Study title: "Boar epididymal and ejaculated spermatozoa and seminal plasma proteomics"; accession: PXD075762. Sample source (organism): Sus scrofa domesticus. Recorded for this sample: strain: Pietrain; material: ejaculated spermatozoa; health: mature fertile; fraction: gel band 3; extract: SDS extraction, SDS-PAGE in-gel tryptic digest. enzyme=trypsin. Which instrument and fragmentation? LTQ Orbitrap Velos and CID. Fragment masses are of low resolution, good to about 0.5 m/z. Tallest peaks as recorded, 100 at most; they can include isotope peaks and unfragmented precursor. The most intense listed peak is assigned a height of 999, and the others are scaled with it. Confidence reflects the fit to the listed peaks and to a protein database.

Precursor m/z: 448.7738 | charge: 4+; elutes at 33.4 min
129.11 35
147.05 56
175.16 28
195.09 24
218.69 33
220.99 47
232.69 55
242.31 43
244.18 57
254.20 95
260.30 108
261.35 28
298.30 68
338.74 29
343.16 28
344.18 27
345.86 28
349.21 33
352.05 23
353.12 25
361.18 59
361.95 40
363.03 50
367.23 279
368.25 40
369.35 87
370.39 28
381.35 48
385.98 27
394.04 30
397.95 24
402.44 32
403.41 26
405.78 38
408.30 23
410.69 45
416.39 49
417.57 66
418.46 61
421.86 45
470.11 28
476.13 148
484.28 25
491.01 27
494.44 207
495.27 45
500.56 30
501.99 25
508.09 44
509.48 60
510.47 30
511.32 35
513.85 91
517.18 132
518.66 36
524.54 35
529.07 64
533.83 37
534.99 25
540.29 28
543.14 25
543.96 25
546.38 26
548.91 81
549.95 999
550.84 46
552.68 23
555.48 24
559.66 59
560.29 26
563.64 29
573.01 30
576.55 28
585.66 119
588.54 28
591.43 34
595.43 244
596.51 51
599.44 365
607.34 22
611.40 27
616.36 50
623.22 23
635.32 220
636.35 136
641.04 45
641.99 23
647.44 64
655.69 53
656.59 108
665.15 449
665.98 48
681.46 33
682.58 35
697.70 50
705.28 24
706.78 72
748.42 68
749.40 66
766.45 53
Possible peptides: {"RPLPPLRGPNVTIHPK": "99%"}
Modifications: none; Intensity explained: 46%; Bonds covered: 8 of 15; Measured neutral mass: 1791.066 Da; Residues the ladder does not order: R1-P2, P5-N10, P15-K16
Annotated peaks: 244.18 = y2, 254.20 = b2, 367.23 = b3, 368.25 = b3 isotope, 381.35 = y3, 476.13 = y13³⁺, 494.44 = y4, 495.27 = y4 isotope, 513.85 = y14³⁺, 517.18 = b14³⁺, 549.95 = b10²⁺, 595.43 = y5, 596.51 = y5 isotope, 599.44 = b11²⁺, 665.15 = y12²⁺